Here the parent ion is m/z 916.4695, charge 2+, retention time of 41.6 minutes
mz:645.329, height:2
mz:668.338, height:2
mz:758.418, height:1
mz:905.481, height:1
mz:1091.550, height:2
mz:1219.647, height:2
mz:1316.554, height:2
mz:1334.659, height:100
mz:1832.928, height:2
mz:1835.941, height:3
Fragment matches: -
Candidate: not identified
Neutral mass: 1830.924 Da

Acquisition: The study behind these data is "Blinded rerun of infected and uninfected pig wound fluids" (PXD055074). The sample analysed here came from Sus scrofa domesticus. Digested with trypsin. Instrument = timsTOF HT.